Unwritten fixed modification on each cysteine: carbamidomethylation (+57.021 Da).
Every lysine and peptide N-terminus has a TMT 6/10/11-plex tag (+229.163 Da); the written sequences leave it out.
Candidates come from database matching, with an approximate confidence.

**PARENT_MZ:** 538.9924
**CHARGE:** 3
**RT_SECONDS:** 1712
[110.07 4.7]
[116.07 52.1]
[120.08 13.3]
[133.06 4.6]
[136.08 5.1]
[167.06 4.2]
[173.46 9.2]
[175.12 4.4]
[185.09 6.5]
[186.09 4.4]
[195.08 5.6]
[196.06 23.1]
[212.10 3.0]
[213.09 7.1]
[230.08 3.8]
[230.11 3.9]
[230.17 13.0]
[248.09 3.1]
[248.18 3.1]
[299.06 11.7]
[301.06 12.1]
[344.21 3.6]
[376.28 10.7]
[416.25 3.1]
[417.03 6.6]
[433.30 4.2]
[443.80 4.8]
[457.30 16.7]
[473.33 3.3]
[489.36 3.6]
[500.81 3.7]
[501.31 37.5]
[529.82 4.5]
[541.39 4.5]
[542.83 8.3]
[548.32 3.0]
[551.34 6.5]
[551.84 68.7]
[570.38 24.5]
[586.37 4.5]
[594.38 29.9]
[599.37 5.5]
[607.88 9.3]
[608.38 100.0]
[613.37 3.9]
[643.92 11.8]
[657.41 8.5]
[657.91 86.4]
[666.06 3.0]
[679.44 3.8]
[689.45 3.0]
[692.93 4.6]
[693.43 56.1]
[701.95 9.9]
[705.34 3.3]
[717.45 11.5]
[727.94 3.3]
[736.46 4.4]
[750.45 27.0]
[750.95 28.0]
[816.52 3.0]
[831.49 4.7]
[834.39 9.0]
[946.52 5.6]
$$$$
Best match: WIKDTIVANP, probability 99%
Modifications: only the fixed ones
Mass error: +0.4 ppm
Backbone bonds with an ion: 8 of 9
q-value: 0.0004
Protein match: Prostate-specific antigen (KLK3, P07288)
Organism: Homo sapiens
Peak assignments: b6++ at 608.38; b7++ at 657.91; b5++ at 551.84; b8++ at 693.43; y1 at 116.07; b4++ at 501.31; b9++ iso1 at 750.95; b9++ at 750.45; whole tag at 230.17; b5-H2O++ at 542.83; y2-NH3 at 213.09; b6-H2O++ at 599.37; b3++ at 443.80; int AN at 186.09; y2 at 230.11; b1 at 416.25; y2-H2O at 212.10

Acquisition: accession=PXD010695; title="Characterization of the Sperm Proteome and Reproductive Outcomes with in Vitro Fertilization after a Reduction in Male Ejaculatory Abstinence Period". This sample is of Homo sapiens origin. Sample details: material: sperm from semen; clinical group: normal. Cleavage enzyme: trypsin. Fragmentation was carried out by HCD, with Orbitrap Fusion as the instrument.